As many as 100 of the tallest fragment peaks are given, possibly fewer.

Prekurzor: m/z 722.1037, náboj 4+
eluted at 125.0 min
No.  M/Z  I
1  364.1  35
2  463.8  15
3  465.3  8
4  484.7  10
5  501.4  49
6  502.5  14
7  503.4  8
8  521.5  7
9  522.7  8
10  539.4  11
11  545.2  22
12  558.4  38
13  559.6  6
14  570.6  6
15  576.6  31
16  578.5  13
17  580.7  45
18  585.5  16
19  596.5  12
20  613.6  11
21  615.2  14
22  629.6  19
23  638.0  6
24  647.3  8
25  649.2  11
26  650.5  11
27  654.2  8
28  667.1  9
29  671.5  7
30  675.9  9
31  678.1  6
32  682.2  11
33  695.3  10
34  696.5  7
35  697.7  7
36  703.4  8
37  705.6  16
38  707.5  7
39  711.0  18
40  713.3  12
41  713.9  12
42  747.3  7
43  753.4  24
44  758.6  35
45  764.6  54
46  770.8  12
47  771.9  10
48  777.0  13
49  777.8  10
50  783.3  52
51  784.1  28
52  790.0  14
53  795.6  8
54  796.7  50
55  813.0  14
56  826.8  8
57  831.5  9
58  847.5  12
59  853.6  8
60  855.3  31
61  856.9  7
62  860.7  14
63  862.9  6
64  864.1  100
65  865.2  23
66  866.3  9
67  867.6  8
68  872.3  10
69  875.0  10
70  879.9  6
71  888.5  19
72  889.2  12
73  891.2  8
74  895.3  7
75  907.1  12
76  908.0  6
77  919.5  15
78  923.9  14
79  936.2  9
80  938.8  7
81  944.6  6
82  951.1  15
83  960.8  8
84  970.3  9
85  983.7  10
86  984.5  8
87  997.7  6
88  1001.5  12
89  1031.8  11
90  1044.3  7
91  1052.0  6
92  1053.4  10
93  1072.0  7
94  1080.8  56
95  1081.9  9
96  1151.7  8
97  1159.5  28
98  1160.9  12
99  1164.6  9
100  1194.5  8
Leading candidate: GLTGPIGPP[Oxidation]GPAGAP[Oxidation]GDKGESGP[Oxidation]SGPAGPTGAR
Estimated probability: 0.50
Could also be: GLTGPIGPPGP[Oxidation]AGAP[Oxidation]GDKGESGP[Oxidation]SGPAGPTGAR 0.15
Measured neutral mass: 2884.386 Da
Assigned peaks for the leading candidate:
* 364.1 = y8++
* 501.4 = y5+
* 502.5 = y5+ M+1
* 539.4 = b6+
* 558.4 = y6+
* 559.6 = y6+ M+1
* 576.6 = y19+++
* 596.5 = b7+
* 629.6 = y7+
* 783.3 = y9+ or y27+++
* 864.1 = y19++
* 879.9 = b20++
* 960.8 = b11+
* 983.7 = y11+
* 984.5 = y11+ M+1
* 1031.8 = b12+ or y24-H2O++
* 1080.8 = b25++
* 1164.6 = b27++

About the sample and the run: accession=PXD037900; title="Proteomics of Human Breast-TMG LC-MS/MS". Sample conditions: organism: Homo sapiens; material: decellularized breast tissue extracellular matrix; method: nanoLC-MS/MS, LTQ-Orbitrap Elite. The digestion used trypsin. For these spectra the fragmentation method was CID. MS2 resolution: low (0.5 m/z tolerance).